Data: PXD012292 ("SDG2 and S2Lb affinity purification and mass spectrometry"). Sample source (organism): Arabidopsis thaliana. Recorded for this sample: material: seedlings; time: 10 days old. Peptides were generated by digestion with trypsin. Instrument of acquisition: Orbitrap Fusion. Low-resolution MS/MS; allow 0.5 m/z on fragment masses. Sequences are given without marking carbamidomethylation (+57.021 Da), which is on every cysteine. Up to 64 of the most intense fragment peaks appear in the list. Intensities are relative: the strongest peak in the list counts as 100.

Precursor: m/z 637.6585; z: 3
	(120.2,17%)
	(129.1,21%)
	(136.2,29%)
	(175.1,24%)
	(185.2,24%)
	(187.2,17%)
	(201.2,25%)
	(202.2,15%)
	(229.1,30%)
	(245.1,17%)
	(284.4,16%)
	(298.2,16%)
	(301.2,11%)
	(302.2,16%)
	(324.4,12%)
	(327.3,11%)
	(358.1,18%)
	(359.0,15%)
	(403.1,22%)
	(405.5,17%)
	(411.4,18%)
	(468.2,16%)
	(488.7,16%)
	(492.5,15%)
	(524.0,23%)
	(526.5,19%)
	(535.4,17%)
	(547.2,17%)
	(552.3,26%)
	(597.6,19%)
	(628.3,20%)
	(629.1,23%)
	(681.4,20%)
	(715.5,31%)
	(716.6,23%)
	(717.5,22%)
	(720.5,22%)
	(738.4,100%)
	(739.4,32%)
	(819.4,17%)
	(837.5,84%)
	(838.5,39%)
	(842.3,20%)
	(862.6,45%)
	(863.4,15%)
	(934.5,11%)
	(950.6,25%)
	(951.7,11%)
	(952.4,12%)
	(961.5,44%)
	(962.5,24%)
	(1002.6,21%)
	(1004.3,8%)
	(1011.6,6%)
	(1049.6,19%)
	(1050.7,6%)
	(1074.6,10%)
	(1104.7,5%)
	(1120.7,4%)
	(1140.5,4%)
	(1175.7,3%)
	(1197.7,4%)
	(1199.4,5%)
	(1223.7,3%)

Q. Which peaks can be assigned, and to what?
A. 552.3: y5+ | 681.4: y6+ +E | 738.4: y7+ +G | 837.5: y8+ +V | 950.6: y9+ +I | 1049.6: y10+ +V | 842.3: y15++ | 229.1: b2+ +ID | 715.5: b6+ | 862.6: b7+ +M[+15.9949] | 961.5: b8+ +V | 1074.6: b9+ +I | 129.1: y1-H2O+ | 187.2: y2-NH3+ | 201.2: a2+ | 120.2: immonium F | 739.4: y7+ isotope | 838.5: y8+ isotope | 863.4: b7+ isotope | 951.7: y9+ isotope | 962.5: b8+ isotope | 1050.7: y10+ isotope

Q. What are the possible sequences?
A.
- IDEPFLM[+15.9949]VIVGEFNSGK	99%

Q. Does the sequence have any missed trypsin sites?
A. The peptide contains none.

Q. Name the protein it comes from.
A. Probable transmembrane GTPase FZO-like, chloroplastic (FZL, Q1KPV0), residues 346 to 362; the same sequence is also encoded elsewhere (other genes: 2).

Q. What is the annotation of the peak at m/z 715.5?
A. The peak at m/z 715.5 belongs to b6+, i.e. the first 6 residues (IDEPFL), charge 1+.